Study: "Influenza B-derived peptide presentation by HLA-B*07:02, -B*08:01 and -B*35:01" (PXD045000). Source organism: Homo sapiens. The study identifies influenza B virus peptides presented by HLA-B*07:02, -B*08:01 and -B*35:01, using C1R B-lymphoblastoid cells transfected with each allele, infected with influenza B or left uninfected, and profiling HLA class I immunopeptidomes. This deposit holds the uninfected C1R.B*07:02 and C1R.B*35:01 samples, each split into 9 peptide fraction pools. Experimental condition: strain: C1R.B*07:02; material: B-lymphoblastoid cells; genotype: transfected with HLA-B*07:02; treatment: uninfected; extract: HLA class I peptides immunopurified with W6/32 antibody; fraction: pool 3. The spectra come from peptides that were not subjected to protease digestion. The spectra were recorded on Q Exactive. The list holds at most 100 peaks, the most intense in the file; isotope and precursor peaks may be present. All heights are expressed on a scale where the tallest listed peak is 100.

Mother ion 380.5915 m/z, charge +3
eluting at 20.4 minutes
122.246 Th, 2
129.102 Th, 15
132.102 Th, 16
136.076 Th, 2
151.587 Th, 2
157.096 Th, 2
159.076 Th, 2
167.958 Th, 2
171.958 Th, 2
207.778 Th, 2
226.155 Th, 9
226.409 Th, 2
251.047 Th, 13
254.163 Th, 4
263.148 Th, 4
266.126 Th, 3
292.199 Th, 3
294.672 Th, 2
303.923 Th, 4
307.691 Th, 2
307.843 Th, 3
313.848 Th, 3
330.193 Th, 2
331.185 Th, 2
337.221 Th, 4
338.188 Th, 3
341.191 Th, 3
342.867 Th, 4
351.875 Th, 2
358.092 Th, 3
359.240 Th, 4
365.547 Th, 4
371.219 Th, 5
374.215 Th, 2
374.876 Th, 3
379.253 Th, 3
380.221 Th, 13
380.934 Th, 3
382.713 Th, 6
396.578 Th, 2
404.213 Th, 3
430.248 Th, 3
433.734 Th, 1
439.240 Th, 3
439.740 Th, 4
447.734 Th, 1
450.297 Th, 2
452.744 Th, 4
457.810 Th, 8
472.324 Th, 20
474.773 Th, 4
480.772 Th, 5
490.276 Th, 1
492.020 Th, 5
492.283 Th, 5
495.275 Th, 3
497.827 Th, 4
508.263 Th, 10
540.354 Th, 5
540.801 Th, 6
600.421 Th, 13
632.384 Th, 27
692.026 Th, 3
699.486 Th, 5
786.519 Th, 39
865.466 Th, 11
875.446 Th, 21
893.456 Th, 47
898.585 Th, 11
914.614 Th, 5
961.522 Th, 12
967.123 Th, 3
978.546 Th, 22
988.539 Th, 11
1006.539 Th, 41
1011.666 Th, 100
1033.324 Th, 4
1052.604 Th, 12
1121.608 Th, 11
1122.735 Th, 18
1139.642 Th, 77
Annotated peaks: y1 +L (132.10) | y3 +RA (359.24) | y4 +L (472.32) | y5 +K (600.42) | y6 +V (699.49) | y7 +S (786.52) | y8 +K (914.61) | y8(2+) (457.81) | y9 +P (1011.67) | b2 +KP (226.16) | b5 +KSV (540.35) | y5-NH3(2+) (292.20) | y9-NH3(2+) (497.83) | b3-NH3 (337.22)
Proposed sequence: KPKSVKLRAL [99%]
PTMs: none
Molecular formula: C52H98N16O12
Share of listed intensity explained: 31%
Bonds covered: 8 of 9
From protein: DNA fragmentation factor subunit beta (DFFB, O76075)
Protein's organism: Homo sapiens
Observed mass: 1138.753 Da
Order not fixed by the main ion series: R8-A9